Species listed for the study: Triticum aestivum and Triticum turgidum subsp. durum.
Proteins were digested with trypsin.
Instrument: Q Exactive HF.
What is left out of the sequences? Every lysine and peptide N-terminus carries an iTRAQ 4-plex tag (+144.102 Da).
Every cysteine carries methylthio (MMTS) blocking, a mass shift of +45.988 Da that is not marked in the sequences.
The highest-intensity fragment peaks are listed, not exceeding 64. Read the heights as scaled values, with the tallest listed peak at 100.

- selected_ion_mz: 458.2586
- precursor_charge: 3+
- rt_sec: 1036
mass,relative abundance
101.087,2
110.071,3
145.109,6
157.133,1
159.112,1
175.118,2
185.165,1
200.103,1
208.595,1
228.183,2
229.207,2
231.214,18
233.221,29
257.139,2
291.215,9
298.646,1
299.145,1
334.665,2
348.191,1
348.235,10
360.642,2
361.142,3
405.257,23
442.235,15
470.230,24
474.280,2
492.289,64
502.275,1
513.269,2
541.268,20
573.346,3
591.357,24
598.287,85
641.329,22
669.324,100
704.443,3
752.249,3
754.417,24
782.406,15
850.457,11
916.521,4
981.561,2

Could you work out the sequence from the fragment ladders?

Charge 3+ and m/z 458.2586 put the neutral mass of the precursor at 1371.754 Da.

Beginning at water plus a proton (19.018), read the y ions from the C-terminus:
y1 291.215: +272.197 = K(+144.10)
y2 348.235: +57.020 = G
y3 405.257: +57.022 = G
y4 492.289: +87.032 = S
y5 591.357: +99.068 = V
y6 704.443: +113.086 = L/I
Step from the final y ion to the whole peptide (MH+): 668.32 = a gap that this step does not resolve

b ladder from the N-terminus, baseline proton = 1.007:
b? 470.230: +469.223 = a gap that this step does not resolve
b? 541.268: +71.038 = A
b? 598.287: +57.019 = G
b? 669.324: +71.037 = A
b? 782.406: +113.082 = L/I

So far the sequence reads [469.223 Da]AGALVSGGK, with masses in place of the unread parts. L is written for L/I.

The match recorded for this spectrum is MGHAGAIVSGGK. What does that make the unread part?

The gap of 469.223 is [iTRAQ4plex]-MGH, calculated 469.223.
Total: 1371.754 Da calculated, 1371.754 Da from the precursor.

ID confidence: confident
Fragment matches: immonium H (110.071); intact tag (145.109); int AGA (200.103); y1 (291.215); y2 (348.235); y3 (405.257); a3 (442.235); b3 (470.230); y4-H2O (474.280); y4 (492.289); b10^2 (513.269); b4 (541.268); y5-H2O (573.346); y5 (591.357); b5 (598.287); a6 (641.329); b6 (669.324); y6 (704.443); a7 (754.417); b7 (782.406)